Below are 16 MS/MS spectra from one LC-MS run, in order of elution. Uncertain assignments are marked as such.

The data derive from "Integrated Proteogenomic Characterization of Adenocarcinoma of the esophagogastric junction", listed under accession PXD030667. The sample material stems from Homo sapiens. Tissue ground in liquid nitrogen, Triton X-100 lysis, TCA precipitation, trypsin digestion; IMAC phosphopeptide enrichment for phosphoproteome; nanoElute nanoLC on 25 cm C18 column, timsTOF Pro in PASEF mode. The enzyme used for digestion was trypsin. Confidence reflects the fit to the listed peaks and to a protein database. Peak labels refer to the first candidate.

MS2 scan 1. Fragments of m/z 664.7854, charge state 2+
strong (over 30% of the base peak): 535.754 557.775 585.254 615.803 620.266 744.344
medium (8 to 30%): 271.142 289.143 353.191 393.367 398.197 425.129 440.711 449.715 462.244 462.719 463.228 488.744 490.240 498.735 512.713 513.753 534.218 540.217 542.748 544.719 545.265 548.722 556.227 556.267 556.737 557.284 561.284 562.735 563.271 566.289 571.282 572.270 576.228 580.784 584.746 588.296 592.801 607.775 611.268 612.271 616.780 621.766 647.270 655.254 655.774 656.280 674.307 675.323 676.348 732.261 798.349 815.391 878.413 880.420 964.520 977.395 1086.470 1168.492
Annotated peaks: y4 289.143, b3 353.191, b4 490.240, b5 561.284, b6 675.323, b10++ 556.227, b11 1168.492, b11++ 584.746, b12++ 620.266, y7-H3PO4 556.267, y10-H3PO4 878.413, y11-NH3++ 548.722, b7-H3PO4 744.344, b11-H3PO4++ 535.754, b11-NH3++ 576.228, b12-H3PO4++ 571.282, b12-H2O++ 611.268, prec-H3PO4++ 615.803, prec-H2O++ 655.774, prec-NH3++ 656.280
Assignment: KSHHANS(ph)PTAGAA [highly likely, 95%]
PTMs: phosphorylation on S7
Theoretical neutral mass: 1327.5670 Da
Cleavages seen: 8 of 12
Protein match: Microtubule-associated protein RP/EB family member 2 (MAPRE2, Q15555)
Specificity: one end was not made by the enzyme

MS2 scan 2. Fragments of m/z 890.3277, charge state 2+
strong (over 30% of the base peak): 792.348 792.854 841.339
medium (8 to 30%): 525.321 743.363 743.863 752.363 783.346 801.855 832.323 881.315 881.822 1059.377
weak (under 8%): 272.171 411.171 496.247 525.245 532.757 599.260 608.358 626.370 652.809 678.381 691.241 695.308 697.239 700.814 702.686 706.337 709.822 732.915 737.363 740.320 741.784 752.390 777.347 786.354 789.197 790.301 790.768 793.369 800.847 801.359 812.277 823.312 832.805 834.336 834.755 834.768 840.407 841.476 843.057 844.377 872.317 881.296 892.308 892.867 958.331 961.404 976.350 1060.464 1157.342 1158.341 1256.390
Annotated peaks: y2 272.171, y4 525.321, y5 706.337, y6 793.369, y10++ 697.239, b6 691.241, y5-H3PO4 608.358, b10-H3PO4 1157.342, prec-H3PO4++ 841.339, prec-H2O++ 881.315, prec-NH3++ 881.822
Assignment: LSGEHS(ph)ES(ph)ST(ph)PRPR [less likely, 30%]; or LSGEHSES(ph)S(ph)T(ph)PRPR [less likely, 20%]; or LSGEHS(ph)ESS(ph)T(ph)PRPR [less likely, 10%]

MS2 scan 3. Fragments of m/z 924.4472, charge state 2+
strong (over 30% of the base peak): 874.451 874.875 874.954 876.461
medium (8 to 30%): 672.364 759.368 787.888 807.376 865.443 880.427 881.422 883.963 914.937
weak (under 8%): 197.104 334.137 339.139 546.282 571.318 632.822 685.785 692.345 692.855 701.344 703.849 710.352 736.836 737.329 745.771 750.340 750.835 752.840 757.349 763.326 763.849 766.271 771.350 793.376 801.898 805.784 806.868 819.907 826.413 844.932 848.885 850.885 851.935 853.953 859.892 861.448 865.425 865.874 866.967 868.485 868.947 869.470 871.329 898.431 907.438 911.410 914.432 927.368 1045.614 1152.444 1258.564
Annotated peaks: y5 571.318, y6 672.364, y8 868.485, b14++ 750.340, b15++ 806.868, b9-H3PO4 880.427, b13-H3PO4++ 632.822, b14-H3PO4++ 701.344, prec-H3PO4++ 874.451, prec-H2O++ 914.432, prec-NH3++ 914.937, b15++ M+1 807.376, prec-H3PO4++ M+1 874.954
Assignment: S(ph)ANPTRPSSPVTSHISK isolated at M+2 [less likely, 30%]; or SANPTRPSS(ph)PVTSHISK isolated at M+2 [less likely, 25%]; or SANPTRPS(ph)SPVTSHISK isolated at M+2 [less likely, 10%]

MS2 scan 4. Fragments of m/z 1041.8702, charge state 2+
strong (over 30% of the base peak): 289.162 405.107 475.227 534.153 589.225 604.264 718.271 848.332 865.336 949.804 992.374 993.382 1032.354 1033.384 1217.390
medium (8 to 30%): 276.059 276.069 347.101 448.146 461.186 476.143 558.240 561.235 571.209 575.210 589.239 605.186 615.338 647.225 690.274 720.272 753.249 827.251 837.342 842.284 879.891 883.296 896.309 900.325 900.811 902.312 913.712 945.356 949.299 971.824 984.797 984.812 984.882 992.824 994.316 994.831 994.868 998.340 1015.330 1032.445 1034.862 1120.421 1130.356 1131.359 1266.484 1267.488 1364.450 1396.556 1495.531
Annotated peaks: y3 289.162, y5 475.227, y6 604.264, y8 848.332, y9 1015.330, y10 1130.356, y11 1217.390, y12 1364.450, y16++ 949.299, y17++ 984.812, b5 589.225, b6 718.271, b7 865.336, y12-H3PO4 1266.484, b5-H2O 571.209, a6 690.274, a7 837.342, prec-H3PO4++ 992.374, prec-H2O++ 1032.354, AC(cam)D internal 347.101, C(cam)DE internal 405.107, AC(cam)DE internal 476.143, y16++ M+1 949.804, y10 M+1 1131.359, y12-H3PO4 M+1 1267.488
Assignment: IAC(cam)DEEFSDS(ph)EDEGEGGR isolated at M+1 [almost certain, 99%]
PTMs: carbamidomethylation on C3 and phosphorylation on S10
Theoretical neutral mass: 2080.7205 Da
Cleavages seen: 11 of 17
Protein match: Histone deacetylase 2 (HDAC2, Q92769)

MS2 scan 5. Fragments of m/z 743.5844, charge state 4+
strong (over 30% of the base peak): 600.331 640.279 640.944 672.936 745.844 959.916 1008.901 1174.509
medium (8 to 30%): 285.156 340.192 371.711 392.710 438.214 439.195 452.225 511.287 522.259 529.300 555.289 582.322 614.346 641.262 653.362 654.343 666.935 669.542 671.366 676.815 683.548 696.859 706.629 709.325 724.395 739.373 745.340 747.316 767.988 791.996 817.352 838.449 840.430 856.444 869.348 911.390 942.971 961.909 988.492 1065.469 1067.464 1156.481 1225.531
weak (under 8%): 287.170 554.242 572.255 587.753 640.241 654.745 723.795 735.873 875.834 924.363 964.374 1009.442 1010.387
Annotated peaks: y4 572.255, y5 709.325, y6 869.348, y8 1065.469, b5 529.300, b6 600.331, b7 671.366, b10 856.444, b5-H2O 511.287, b6-H2O 582.322, b7-H2O 653.362, b7-NH3 654.343, b8-H2O 724.395, b10-H2O 838.449
Assignment: TSIVQAAAGGVPGGGS(ph)NN(deam)GKTPVC(cam)HQC(cam)HK isolated at M+1 [about even, 55%]; or TSIVQAAAGGVPGGGS(ph)N(deam)NGKTPVC(cam)HQC(cam)HK isolated at M+1 [less likely, 10%]; or TSIVQAAAGGVPGGGSNNGKT(ph)PVC(cam)HQC(cam)HK isolated at M+2 [less likely, 10%]; or TSIVQAAAGGVPGGGS(ph)NNGKTPVC(cam)HQC(cam)HK isolated at M+2 [less likely, 10%]
Protein match: PDZ and LIM domain protein 7 (PDLIM7, Q9NR12)

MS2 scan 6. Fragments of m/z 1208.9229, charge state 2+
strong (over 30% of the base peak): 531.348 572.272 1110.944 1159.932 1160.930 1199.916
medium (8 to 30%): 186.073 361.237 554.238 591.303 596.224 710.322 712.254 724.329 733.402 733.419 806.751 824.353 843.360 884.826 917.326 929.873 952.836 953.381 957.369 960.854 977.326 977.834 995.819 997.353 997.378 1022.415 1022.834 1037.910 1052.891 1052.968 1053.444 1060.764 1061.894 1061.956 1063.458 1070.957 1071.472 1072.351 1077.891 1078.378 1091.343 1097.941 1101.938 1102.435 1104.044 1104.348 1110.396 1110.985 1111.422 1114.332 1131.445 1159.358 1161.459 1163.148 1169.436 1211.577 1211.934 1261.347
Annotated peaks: y5 531.348, y7 733.402, b6 572.272, b8 824.353, y20-H3PO4++ 1110.396, b10-H3PO4 1022.415, prec-H3PO4++ 1159.932, prec-H2O++ 1199.916
Assignment: VKGGDDHDDT(ph)S(ph)DS(ph)DSDGLTLK [more likely than not, 65%]

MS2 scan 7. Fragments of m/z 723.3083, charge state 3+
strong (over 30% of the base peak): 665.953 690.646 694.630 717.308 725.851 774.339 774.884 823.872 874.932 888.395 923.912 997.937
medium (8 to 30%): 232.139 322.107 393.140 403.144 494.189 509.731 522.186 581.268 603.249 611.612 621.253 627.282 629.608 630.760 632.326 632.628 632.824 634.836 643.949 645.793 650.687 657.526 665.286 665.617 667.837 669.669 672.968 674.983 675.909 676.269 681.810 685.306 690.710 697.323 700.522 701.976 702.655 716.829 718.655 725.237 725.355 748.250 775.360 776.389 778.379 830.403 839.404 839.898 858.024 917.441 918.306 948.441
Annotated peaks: y2 232.139, y11++ 645.793, y13++ 716.829, y14++ 774.339, y15++ 823.872, y16++ 888.395, y17++ 923.912, y18+++ 665.286, b3 322.107, b4 393.140, b5 522.186, b6 621.253, y12-H3PO4++ 632.326, y13-H3PO4++ 667.837, y14-H3PO4++ 725.355, y15-H3PO4++ 774.884, y16-H3PO4++ 839.404, y17-H3PO4++ 874.932, b6-H2O 603.249, a5 494.189, prec-H3PO4+++ 690.646, prec-CH4SO+++ 701.976, prec-H2O+++ 717.308, y12-H3PO4++ M+1 632.824, y18+++ M+1 665.617, y18+++ M+2 665.953
Assignment: SSM(ox)AEVDAAMAARPHS(ph)IDGR [highly likely, 90%]
PTMs: oxidation on M3 and phosphorylation on S16
Theoretical neutral mass: 2166.9188 Da
Cleavages seen: 8 of 19
Protein match: Heterogeneous nuclear ribonucleoproteins A2/B1 (HNRNPA2B1, P22626)
Specificity: one end was not made by the enzyme

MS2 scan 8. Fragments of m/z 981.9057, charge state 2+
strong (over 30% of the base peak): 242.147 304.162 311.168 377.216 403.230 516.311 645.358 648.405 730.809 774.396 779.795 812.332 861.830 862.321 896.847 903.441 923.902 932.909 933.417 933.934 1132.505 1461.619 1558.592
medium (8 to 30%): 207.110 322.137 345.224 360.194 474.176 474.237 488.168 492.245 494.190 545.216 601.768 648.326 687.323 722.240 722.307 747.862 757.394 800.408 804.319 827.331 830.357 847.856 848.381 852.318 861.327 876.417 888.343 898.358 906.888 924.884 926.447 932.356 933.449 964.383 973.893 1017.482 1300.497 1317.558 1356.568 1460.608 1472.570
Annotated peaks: y2 304.162, y3 403.230, y4 516.311, y5 645.358, y6 774.396, y7 903.441, y8 1017.482, y9 1132.505, y13 1558.592, y13++ 779.795, y14++ 861.327, y15++ 896.847, y16++ 932.356, b3 242.147, b5 492.245, y13-H3PO4 1460.608, y13-H3PO4++ 730.809, y14-H3PO4++ 812.332, y14-H2O++ 852.318, y15-H3PO4++ 847.856, y15-NH3++ 888.343, b5-H2O 474.237, prec-H3PO4++ 932.909, AYS internal 322.137, y14++ M+1 861.830, prec-H3PO4++ M+1 933.417, y13-H3PO4 M+1 1461.619
Assignment: VAAYSGDS(ph)DNEEELVER [highly likely, 90%]; or VAAYS(ph)GDSDNEEELVER [less likely, 10%]
PTMs: phosphorylation on S8
Theoretical neutral mass: 1961.7892 Da
Cleavages seen: 13 of 16
Protein match: RNA-binding protein 5 (RBM5, P52756)
Specificity: one end was not made by the enzyme

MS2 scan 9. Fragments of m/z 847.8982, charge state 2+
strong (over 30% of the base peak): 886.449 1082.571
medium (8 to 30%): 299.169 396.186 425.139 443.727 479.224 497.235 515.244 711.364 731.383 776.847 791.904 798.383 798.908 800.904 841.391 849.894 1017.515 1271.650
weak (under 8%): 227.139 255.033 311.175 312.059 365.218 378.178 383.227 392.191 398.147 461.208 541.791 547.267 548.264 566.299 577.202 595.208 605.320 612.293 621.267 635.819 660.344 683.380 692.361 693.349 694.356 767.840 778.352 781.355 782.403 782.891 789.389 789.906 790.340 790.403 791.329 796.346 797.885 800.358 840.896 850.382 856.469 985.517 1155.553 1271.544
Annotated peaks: y6 605.320, y8 789.389, y9 886.449, y9++ 443.727, y10 985.517, y11 1082.571, y11++ 541.791, y13++ 635.819, y14++ 692.361, b2 255.033, b3 312.059, b4 425.139, y14-H2O++ 683.380, b6-H3PO4 515.244, b6-H2O 595.208, b7-H3PO4 612.293, b8-H3PO4 711.364, b8-H2O 791.329, prec-H3PO4++ 798.908
Assignment: S(ph)SGLSTPVPPSAGHLAH [more likely than not, 70%]; or SS(ph)GLSTPVPPSAGHLAH [less likely, 25%]
Protein match: KN motif and ankyrin repeat domain-containing protein 2 (KANK2, Q63ZY3)

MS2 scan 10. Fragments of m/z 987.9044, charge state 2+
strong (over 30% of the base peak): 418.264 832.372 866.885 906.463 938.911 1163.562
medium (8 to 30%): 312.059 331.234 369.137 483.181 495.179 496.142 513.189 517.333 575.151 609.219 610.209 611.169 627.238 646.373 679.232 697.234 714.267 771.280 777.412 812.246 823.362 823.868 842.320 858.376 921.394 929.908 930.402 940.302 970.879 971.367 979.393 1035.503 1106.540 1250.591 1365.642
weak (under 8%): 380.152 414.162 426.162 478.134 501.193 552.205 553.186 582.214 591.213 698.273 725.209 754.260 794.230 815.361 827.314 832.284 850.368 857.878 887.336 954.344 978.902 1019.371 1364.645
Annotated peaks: y3 331.234, y4 418.264, y5 517.333, y6 646.373, y7 777.412, y8 906.463, y9 1035.503, y10 1106.540, y11 1163.562, y12 1250.591, y13 1364.645, y16++ 832.372, b3 312.059, b5 496.142, b6 611.169, b7 725.209, b8 812.246, b10 940.302, y16-H2O++ 823.362, y16-NH3++ 823.868, y17-H3PO4++ 866.885, b5-H2O 478.134, b6-H3PO4 513.189, b7-H3PO4 627.238, b8-H3PO4 714.267, b8-H2O 794.230, b9-H3PO4 771.280, b10-H3PO4 842.320, b11-H3PO4 971.367, prec-H3PO4++ 938.911, prec-H2O++ 978.902, prec-NH3++ 979.393, PSDN internal 414.162, PSDNS internal 501.193, y13 M+1 1365.642
Assignment: SGS(ph)PSDNSGAEEMEVSLAK [highly likely, 90%]; or S(ph)GSPSDNSGAEEMEVSLAK [less likely, 5%]
PTMs: phosphorylation on S3
Theoretical neutral mass: 1973.7925 Da
Cleavages seen: 13 of 18
Protein match: RAC-alpha serine/threonine-protein kinase (AKT1, P31749)

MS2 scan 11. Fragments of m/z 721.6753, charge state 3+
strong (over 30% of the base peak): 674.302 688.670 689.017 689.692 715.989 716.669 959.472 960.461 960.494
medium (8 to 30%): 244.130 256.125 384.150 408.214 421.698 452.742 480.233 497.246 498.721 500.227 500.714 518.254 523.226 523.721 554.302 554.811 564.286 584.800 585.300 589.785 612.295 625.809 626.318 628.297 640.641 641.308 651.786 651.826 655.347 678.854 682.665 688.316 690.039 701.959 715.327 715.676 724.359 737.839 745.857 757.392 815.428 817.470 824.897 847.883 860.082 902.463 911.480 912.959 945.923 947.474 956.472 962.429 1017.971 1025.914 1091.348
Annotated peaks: no assignments
Assignment: no peptide assigned

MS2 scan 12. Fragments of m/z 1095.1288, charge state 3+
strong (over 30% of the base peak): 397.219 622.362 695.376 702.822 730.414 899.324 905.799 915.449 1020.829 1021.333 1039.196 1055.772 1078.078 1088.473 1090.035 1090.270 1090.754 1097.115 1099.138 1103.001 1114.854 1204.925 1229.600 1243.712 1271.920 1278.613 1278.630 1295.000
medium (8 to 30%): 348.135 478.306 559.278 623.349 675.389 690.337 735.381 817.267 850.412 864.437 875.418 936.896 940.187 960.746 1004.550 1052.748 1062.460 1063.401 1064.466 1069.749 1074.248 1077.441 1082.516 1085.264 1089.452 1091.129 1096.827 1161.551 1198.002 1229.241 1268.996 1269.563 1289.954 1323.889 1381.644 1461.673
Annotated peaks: y7 695.376, y13 1243.712, y13++ 622.362, b16++ 905.799, b18++ 1020.829, b24++ 1295.000, b8-H3PO4 817.267, prec-H3PO4+++ 1062.460, prec-NH3+++ 1089.452
Assignment: AEPAS(ph)PDS(ph)PKGSS(ph)ETETEPPVALAPGPAPTR [less likely, 15%]; or AEPAS(ph)PDS(ph)PKGS(ph)SETETEPPVALAPGPAPTR [less likely, 15%]; or AEPAS(ph)PDS(ph)PKGSSET(ph)ETEPPVALAPGPAPTR [less likely, 10%]; or AEPAS(ph)PDS(ph)PKGSSETET(ph)EPPVALAPGPAPTR [less likely, 5%]

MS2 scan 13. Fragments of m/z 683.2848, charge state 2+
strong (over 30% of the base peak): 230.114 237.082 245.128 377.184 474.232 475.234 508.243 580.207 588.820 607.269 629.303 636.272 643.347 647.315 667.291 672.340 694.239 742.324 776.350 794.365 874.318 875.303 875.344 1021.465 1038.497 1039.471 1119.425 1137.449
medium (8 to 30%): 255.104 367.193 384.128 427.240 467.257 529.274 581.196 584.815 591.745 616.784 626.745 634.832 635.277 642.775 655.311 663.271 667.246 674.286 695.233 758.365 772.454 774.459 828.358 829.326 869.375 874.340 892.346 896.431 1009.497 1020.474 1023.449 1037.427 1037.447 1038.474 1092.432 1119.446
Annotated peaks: y2 230.114, y3 377.184, y4 474.232, y6 672.340, b5 580.207, b6 694.239, b8 892.346, y6-NH3 655.311, b4-H3PO4 367.193, b8-H3PO4 794.365, b8-H2O 874.340, b8-NH3 875.303, b10-H3PO4 1038.497, b10-NH3 1119.446, prec-H2O++ 674.286
Assignment: S(ph)PSLDNPTPFPN [more likely than not, 70%]; or SPS(ph)LDNPTPFPN [less likely, 30%]
Protein match: Interferon regulatory factor 3 (IRF3, Q14653)

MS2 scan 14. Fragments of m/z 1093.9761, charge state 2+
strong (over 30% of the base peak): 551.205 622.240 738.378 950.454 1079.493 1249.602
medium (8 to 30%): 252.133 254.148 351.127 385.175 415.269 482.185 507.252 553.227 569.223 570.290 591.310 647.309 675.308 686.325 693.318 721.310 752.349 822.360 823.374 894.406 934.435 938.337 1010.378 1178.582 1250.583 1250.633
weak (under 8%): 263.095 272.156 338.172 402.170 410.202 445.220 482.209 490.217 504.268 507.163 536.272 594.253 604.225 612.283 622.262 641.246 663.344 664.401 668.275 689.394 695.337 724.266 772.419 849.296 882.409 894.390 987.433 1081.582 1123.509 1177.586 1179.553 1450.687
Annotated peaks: y4 504.268, y5 591.310, y6 738.378, y8 950.454, y9 1079.493, y10 1178.582, y11 1249.602, b3 272.156, b9 938.337, b3-H2O 254.148
Assignment: ASLSS(ph)PDAEAVEPDFSSIER [more likely than not, 70%]; or ASLS(ph)SPDAEAVEPDFSSIER [less likely, 20%]
Protein match: Inverted formin-2 (INF2, Q27J81)

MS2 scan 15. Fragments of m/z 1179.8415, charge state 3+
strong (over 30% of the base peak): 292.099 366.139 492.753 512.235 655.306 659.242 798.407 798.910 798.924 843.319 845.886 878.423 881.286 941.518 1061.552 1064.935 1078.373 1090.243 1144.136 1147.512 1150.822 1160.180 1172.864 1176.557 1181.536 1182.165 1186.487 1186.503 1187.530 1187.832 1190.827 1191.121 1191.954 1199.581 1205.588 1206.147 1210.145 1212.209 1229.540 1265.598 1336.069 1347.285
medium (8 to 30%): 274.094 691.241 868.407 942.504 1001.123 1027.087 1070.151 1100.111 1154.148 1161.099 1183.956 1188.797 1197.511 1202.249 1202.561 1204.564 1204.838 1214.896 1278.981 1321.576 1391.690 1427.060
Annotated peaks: y9 941.518, y16++ 798.407, y17++ 878.423, b7 881.286, y16++ M+1 798.910
Assignment: S(ph)LSC(cam)SHEQFSFVEYC(cam)PPSANSTPASTPELAR isolated at M+1 [less likely, 35%]; or SLSC(cam)S(ph)HEQFSFVEYC(cam)PPSANSTPASTPELAR isolated at M+1 [less likely, 10%]; or SLS(ph)C(cam)SHEQFSFVEYC(cam)PPSANSTPASTPELAR isolated at M+1 [less likely, 10%]

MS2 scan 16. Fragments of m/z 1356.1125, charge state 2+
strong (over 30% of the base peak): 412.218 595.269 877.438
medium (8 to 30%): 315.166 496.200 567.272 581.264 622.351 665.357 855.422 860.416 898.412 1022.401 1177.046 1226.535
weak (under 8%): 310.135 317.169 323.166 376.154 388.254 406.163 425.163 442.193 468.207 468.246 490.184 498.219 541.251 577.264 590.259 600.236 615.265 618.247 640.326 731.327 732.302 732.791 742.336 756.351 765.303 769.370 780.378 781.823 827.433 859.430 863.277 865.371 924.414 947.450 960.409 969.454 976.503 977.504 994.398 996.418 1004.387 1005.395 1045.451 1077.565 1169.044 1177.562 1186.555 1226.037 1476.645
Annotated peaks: y3 388.254, y5 665.357, y6 780.378, y7 877.438, y8 976.503, y9 1077.565, y22++ 1226.037, b7 756.351, b8 855.422, y7-H2O 859.430, y7-NH3 860.416, y22-H3PO4++ 1177.046, a8 827.433, PPDD internal 425.163, PPDDA internal 496.200, PDDAV internal 498.219, PPDDAV internal 595.269, PDYNQ internal 618.247, y8 M+1 977.504, y22++ M+1 1226.535
Assignment: FLPPDDAVPS(ph)DDDLGTVPDYNQLK [more likely than not, 70%]; or FLPPDDAVPSDDDLGT(ph)VPDYNQLK [less likely, 20%]
Protein match: Host cell factor 1 (HCFC1, P51610)